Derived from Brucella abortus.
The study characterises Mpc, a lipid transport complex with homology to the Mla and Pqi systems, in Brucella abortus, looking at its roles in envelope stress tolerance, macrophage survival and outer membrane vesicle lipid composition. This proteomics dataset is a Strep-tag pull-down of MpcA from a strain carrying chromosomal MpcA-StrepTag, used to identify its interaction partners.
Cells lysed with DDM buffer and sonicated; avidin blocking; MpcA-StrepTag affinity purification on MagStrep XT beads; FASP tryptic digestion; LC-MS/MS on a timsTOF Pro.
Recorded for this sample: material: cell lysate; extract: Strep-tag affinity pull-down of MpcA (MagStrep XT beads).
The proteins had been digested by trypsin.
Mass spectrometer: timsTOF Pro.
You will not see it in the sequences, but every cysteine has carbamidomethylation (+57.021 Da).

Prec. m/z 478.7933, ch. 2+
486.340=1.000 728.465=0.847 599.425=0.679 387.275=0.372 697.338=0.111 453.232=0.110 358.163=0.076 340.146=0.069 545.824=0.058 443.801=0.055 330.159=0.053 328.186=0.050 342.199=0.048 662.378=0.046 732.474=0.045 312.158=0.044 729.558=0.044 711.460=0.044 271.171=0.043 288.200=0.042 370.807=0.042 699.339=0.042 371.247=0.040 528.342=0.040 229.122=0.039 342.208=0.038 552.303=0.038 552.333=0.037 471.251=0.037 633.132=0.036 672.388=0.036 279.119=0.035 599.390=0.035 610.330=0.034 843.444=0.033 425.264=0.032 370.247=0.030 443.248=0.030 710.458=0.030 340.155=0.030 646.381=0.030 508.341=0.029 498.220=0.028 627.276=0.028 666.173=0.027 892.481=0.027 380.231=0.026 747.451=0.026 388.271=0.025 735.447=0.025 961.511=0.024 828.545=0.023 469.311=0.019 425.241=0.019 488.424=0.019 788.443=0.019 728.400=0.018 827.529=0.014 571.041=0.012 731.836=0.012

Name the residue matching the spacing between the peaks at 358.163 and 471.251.
Subtraction gives 113.088, which matches the residue mass of leucine or isoleucine (L/I) (113.084).

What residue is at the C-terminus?
R, that is, arginine.

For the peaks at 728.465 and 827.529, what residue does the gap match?
A residue mass of 99.068, that of valine (V), matches the observed gap of 99.064.

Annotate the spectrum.
288.20 y2 +IR
387.28 y3 +V
486.34 y4 +V
599.43 y5 +I
728.47 y6 +E
827.53 y7 +V
229.12 b2 +EV
358.16 b3 +E
471.25 b4 +I
370.25 y3-NH3
469.31 y4-NH3
710.46 y6-H2O
340.15 b3-H2O
453.23 b4-H2O
552.30 b5-H2O
443.25 a4

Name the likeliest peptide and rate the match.
EVEIVVIR (99%)

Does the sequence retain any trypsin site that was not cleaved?
No site was missed.

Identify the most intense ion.
The peak at m/z 486.340 belongs to y4, i.e. the last 4 residues (VVIR), charge 1+.

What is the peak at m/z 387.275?
Ion: y3. m/z: 387.275. Corresponds to the last 3 residues (VIR), charge 1+.

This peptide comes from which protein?
Probable periplasmic serine endoprotease DegP-like (BruAb1_1389, Q57CB4), residues 359 to 366.